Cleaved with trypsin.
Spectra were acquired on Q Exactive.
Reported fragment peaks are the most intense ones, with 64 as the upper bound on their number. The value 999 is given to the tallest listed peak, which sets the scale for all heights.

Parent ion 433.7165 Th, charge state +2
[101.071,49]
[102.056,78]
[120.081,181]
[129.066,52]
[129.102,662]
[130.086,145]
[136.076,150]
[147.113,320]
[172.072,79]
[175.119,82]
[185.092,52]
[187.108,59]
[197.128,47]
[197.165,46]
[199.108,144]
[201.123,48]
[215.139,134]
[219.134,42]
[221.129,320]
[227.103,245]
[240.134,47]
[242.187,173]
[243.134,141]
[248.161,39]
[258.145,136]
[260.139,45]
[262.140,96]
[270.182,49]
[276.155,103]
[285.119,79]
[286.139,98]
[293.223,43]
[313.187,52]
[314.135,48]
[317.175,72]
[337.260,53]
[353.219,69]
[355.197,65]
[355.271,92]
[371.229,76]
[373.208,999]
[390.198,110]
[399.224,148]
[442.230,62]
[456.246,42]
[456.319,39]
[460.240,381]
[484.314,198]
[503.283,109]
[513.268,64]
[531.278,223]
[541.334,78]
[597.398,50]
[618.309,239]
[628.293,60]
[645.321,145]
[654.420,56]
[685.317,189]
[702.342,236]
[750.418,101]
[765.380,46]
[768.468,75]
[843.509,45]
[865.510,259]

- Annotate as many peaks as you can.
    147.11 y1 +K
  262.14 y2 +D
  390.20 y4 +GA
  503.28 y5 +I
  618.31 y6 +D
  765.38 y7 +F
  129.10 y1-H2O
  130.09 y1-NH3
  221.13 a2
  120.08 imm. F

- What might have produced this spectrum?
  TFDIGADK
How sure: confident, 99%
Competing matches: nothing close
Another precursor seems to contribute: LKIEIGNASPEK, 3+, precursor 433.58. Ions: b2 242.19, y2 276.16, b3 355.27, y3 373.21, y4 460.24, b4 484.31, y5 531.28, b5 597.40, y6 645.32, b6 654.42, y7 702.34